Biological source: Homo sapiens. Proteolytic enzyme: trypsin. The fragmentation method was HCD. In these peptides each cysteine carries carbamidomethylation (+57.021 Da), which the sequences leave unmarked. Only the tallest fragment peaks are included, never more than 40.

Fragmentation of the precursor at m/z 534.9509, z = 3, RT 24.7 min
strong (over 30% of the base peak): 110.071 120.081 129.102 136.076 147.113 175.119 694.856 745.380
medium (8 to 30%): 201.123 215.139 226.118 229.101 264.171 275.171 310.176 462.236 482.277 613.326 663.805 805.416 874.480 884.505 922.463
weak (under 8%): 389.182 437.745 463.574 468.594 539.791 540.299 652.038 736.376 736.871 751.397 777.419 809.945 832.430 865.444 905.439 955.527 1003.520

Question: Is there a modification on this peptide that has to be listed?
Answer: The answer is no.

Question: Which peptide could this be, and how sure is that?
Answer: ITYFDKNYNLRR
Assignment confidence: 0.99

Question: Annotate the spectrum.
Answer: 175.119 y1, 482.277 y7 2+, 539.791 y8 2+, 613.326 y9 2+, 694.856 y10 2+, 463.574 y10 3+, 745.380 y11 2+, 215.139 b2, 736.376 y11-H2O 2+, 736.871 y11-NH3 2+, 120.081 Imm-F, 136.076 Imm-Y